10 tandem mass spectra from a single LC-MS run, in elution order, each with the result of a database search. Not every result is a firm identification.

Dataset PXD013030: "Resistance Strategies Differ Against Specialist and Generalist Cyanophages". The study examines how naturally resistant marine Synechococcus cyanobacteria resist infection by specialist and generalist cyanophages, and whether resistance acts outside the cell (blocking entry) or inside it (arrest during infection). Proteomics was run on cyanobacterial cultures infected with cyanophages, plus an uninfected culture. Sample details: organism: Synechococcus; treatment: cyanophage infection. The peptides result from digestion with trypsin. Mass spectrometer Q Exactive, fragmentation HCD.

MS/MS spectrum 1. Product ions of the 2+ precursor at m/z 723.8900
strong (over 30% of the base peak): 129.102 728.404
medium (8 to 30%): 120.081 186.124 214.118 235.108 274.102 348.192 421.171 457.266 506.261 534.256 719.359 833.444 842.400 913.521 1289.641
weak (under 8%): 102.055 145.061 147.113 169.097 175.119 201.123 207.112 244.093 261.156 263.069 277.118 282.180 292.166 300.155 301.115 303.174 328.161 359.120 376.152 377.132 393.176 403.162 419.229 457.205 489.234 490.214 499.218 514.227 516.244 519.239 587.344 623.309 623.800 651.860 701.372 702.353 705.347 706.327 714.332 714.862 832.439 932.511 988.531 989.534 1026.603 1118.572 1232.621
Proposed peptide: SGEFLK(+57.02)PSVAAGAR
Estimated confidence: probable, 90%
Cleavages seen: 7 of 13; Observed mass: 1445.765 Da
Annotation: 102.06 is E immonium, 120.08 is F immonium, 145.06 is b2, 175.12 is y1, 274.10 is b3, 277.12 is EF internal, 303.17 is y3, 393.18 is a4, 403.16 is b4-18, 421.17 is b4, 457.27 is y9^2, 506.26 is a5, 516.24 is b5-18, 534.26 is b5, 587.34 is y11^2, 651.86 is y12^2, 702.35 is b6-17, 728.40 is y8, 913.52 is y9, 1026.60 is y10

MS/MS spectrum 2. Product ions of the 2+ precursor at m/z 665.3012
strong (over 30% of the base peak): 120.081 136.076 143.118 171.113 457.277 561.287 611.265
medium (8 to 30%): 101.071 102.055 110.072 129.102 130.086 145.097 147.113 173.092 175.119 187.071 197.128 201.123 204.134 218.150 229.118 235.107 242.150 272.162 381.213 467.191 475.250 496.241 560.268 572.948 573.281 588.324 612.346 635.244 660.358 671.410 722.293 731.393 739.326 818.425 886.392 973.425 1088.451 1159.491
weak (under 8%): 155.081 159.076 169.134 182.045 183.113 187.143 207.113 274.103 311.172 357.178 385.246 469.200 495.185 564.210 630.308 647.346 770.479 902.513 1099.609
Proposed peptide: GLADSFQN(+0.98)DYAK
Estimated confidence: secure, 99%
Cleavages seen: 10 of 11; Observed mass: 1328.588 Da
Annotation: 101.07 is Q immonium, 120.08 is F immonium, 129.10 is y1-18, 130.09 is y1-17, 136.08 is Y immonium, 143.12 is a2, 147.11 is y1, 159.08 is AD-28 internal, 171.11 is b2, 187.07 is AD internal, 201.12 is y2-17, 207.11 is SF-28 internal, 218.15 is y2, 235.11 is SF internal, 242.15 is b3, 274.10 is ADS internal, 357.18 is b4, 381.21 is y3, 496.24 is y4, 611.27 is y5, 722.29 is y6-17, 739.33 is y6, 886.39 is y7, 973.43 is y8, 1088.45 is y9, 1159.49 is y10

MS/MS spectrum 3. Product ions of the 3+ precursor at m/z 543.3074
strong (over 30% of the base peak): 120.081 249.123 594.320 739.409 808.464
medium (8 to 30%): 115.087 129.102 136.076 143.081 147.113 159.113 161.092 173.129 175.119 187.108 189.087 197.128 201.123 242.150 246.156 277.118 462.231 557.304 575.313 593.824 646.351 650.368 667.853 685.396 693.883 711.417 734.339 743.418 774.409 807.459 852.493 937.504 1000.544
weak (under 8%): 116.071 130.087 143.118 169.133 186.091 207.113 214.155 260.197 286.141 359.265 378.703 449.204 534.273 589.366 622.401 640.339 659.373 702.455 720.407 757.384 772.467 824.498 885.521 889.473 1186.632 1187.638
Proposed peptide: AAVSLSVS(+27.99)TVKPLGDR
Estimated confidence: favoured, 80%
Alternative assignments: AAVSLSVST(+27.99)VKPLGDR (outside chance, 5%)
The site of the modification is ambiguous.
Observed mass: 1626.900 Da
Annotation (first sequence): 115.09 is a2, 143.08 is b2, 175.12 is y1, 214.16 is a3, 242.15 is b3, 286.14 is LGD internal, 557.30 is y5, 593.82 is y11^2, 650.37 is y12^2, 685.40 is y6, 693.88 is y13^2, 743.42 is y14^2, 885.52 is y8, 1000.54 is y9, 1186.63 is y11, 1187.64 is y11 13C

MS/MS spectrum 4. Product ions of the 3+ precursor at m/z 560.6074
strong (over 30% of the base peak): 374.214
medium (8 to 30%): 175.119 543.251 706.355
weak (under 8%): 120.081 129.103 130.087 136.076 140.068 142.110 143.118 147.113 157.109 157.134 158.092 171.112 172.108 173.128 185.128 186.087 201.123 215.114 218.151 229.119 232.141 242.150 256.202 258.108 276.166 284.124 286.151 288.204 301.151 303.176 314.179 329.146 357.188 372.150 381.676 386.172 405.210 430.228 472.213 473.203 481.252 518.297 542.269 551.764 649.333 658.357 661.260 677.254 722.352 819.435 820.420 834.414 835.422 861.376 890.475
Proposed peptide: (+57.02)-ANETM(+15.99)GIALGMIETR
Estimated confidence: uncertain, 55%
Alternative assignments: ANE(+57.02)TM(+15.99)GIALGMIETR (outside chance, 20%)
The site of the modification is ambiguous.
Observed mass: 1678.800 Da
Annotation (first sequence): 157.11 is y1-18, 158.09 is y1-17, 175.12 is y1, 215.11 is a2, 242.15 is GIA internal, 276.17 is y2, 372.15 is b3, 405.21 is y3, 473.20 is b4, 518.30 is y4, 649.33 is y5, 677.25 is b6, 706.36 is y6, 819.44 is y7, 861.38 is b8, 890.48 is y8

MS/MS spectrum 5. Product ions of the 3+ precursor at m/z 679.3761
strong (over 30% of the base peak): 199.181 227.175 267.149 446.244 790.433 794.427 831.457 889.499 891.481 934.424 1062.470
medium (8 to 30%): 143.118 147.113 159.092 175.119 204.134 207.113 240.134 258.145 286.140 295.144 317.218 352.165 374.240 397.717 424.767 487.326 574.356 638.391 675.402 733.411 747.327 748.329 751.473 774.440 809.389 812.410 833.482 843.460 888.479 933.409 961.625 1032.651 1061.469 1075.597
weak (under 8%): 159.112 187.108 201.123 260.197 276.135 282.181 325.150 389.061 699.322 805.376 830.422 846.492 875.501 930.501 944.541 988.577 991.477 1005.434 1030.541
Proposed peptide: not identified
Observed mass: 2035.106 Da

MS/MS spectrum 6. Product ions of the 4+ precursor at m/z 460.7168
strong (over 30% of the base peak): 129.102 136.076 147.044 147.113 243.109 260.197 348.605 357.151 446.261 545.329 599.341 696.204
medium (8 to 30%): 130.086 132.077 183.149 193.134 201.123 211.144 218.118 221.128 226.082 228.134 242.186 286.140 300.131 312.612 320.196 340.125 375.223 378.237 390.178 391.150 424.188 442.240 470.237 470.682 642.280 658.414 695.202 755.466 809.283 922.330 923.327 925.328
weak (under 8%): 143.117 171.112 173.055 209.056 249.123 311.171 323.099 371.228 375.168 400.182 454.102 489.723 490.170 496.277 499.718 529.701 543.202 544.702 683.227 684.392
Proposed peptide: NQGGLGDINYPLVADLK plus an iron(III) ion in place of three protons (+52.911 Da), site not determined
Estimated confidence: probable, 90%
Observed mass: 1838.838 Da
Annotation: 129.10 is y1-18, 130.09 is y1-17, 136.08 is Y immonium, 143.12 is GL-28 internal, 147.11 is y1, 171.11 is GL internal, 183.15 is PL-28 internal, 211.14 is PL internal, 226.08 is b2-17, 228.13 is IN internal, 242.19 is y2-18, 243.11 is b2, 260.20 is y2, 286.14 is VAD internal, 300.13 is b3, 340.13 is b4-17, 357.15 is b4, 375.17 is NYP internal, 375.22 is y3, 378.24 is y7^2, 442.24 is a5, 446.26 is y4, 470.24 is b5, 496.28 is PLVAD internal, 545.33 is y5, 658.41 is y6, 695.20 is b7, 755.47 is y7, 922.33 is b9

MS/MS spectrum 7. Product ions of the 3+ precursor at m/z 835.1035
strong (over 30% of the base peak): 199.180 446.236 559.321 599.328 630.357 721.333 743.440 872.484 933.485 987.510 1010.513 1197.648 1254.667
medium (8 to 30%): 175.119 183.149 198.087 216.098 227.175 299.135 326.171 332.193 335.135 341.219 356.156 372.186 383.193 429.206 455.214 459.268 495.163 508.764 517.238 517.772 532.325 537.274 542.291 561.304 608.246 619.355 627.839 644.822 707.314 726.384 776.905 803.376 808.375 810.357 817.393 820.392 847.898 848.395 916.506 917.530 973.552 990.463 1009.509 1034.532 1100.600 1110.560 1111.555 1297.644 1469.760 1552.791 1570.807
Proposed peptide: no reliable match
Observed mass: 2502.289 Da

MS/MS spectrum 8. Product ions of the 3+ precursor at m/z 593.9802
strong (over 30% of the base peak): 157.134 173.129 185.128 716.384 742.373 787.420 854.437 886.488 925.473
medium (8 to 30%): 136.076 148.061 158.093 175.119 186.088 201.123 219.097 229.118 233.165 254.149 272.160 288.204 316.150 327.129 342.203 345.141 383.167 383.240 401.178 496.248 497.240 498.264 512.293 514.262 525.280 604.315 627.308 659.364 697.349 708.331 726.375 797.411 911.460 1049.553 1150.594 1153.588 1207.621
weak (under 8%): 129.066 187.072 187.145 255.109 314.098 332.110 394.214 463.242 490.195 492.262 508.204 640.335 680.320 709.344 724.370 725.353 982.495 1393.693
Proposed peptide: (+57.02)-AGNTLLDIAGAVEDHVK
Estimated confidence: probable, 85%
Cleavages seen: 13 of 16; Observed mass: 1778.919 Da
Annotation: 129.07 is b1, 158.09 is a2, 186.09 is b2, 342.20 is LLD internal, 383.17 is b4-18, 383.24 is y3, 401.18 is b4, 463.24 is y9^2, 496.25 is b5-18, 497.24 is b5-17, 498.26 is y4, 514.26 is b5, 627.31 is y5, 709.34 is y6-17, 724.37 is b7-18, 725.35 is b7-17, 726.38 is y6, 742.37 is b7, 797.41 is y7, 854.44 is y8, 925.47 is y9, 1153.59 is y11

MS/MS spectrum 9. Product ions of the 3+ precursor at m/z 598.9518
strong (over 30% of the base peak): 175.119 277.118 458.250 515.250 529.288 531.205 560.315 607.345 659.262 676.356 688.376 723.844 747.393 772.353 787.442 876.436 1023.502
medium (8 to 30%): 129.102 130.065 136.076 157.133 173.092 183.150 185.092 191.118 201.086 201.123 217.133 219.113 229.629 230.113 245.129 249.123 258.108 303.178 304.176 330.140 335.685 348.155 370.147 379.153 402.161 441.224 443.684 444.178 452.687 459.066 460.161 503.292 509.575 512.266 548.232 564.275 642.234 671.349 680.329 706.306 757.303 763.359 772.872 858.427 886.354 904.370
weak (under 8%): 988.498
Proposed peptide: (+57.02)-AESDAQIFEAFAPWR
Estimated confidence: uncertain, 45%
Alternative assignments: AE(+57.02)SDAQIFEAFAPWR (outside chance, 15%); AESD(+57.02)AQIFEAFAPWR (outside chance, 5%)
The site of the modification is ambiguous.
Observed mass: 1793.834 Da
Annotation (first sequence): 173.09 is EA-28 internal, 175.12 is y1, 191.12 is AF-28 internal, 201.09 is EA internal, 219.11 is AF internal, 229.63 is y3^2, 230.11 is a2, 249.12 is FE-28 internal, 258.11 is b2, 277.12 is FE internal, 348.16 is FEA internal, 402.16 is SDAQ internal, 441.22 is y3-17, 458.25 is y3, 529.29 is y4, 531.21 is b5, 642.23 is b6-17, 659.26 is b6, 676.36 is y5, 747.39 is y6, 772.35 is b7, 858.43 is y7-18, 876.44 is y7, 1023.50 is y8

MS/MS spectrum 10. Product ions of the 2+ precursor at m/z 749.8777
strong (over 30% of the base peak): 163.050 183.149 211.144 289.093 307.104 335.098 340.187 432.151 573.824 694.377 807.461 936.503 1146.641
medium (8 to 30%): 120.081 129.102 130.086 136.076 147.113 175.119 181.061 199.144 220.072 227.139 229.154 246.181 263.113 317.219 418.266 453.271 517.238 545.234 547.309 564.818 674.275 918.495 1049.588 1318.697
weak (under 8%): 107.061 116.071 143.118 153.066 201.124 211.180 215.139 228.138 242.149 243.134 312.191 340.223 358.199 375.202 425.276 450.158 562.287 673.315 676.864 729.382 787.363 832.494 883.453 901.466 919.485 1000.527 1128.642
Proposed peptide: no confident match
Observed mass: 1497.741 Da